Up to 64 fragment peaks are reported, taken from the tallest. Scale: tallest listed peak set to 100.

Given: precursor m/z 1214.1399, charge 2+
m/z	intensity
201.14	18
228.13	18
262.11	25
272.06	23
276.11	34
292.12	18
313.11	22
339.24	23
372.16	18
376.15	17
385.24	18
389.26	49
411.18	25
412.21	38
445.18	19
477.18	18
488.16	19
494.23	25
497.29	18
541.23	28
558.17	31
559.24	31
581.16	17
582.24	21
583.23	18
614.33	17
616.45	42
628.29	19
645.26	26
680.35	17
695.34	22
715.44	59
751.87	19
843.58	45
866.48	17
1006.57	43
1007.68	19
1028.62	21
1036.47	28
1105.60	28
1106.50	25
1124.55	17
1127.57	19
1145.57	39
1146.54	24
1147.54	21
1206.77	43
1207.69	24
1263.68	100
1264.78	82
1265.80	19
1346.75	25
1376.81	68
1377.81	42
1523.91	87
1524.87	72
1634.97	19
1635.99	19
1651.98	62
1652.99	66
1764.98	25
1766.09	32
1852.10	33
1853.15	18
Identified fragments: 276.11 -> y2 +TR; 389.26 -> y3 +L; 616.45 -> y5 +NI; 715.44 -> y6 +V; 843.58 -> y7 +K; 1006.57 -> y8 +Y; 1105.60 -> y9 +V; 1206.77 -> y10 +T; 1263.68 -> y11 +G; 1376.81 -> y12 +L; 1523.91 -> y13 +F; 1651.98 -> y14 +Q; 1764.98 -> y15 +I; 1852.10 -> y16 +S; 201.14 -> b2 +EA; 372.16 -> y3-NH3; 1634.97 -> y14-NH3; 411.18 -> b5-H2O; 412.21 -> b5-NH3; 558.17 -> b6-H2O; 645.26 -> b7-H2O; 1007.68 -> y8 isotope; 1207.69 -> y10 isotope; 1264.78 -> y11 isotope; 1377.81 -> y12 isotope; 1524.87 -> y13 isotope; 1635.99 -> y14-NH3 isotope; 1652.99 -> y14 isotope; 1766.09 -> y15 isotope; 1853.15 -> y16 isotope
Best hit: EAGGNM[+15.9949]SIQFLGTVYKVNILTR
How sure: 99%
Monoisotopic mass: 2426.2628 Da; Precursor error: +1.0 ppm; Intensity explained: 64%; Cleavages seen: 15 of 21; Protein match: Propionyl-CoA carboxylase alpha chain, mitochondrial (PCCA, P05165); Observed mass: 2426.265 Da; Stretches of unproven order: E1-A2, G3-M6, N18-I19, T21-R22

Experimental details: The sample analysed here came from Homo sapiens. Streptavidin-agarose affinity purification of biotinylated proteins from one 15 cm dish; on-bead tryptic digestion; LC-MS/MS on LTQ Orbitrap with 45 or 60 min gradients; MaxQuant analysis. Conditions of this sample: strain: HEK293A; material: cells; genotype: co-transfected NTD-RRP1B and CTD-PP1g split TurboID; treatment: biotin labeling; time: 4 h biotin labeling; extract: streptavidin affinity purification, on-bead digestion. The sample was digested using trypsin. Run on LTQ Orbitrap, fragmented with HCD. Expect fragment mass errors of up to 0.5 m/z.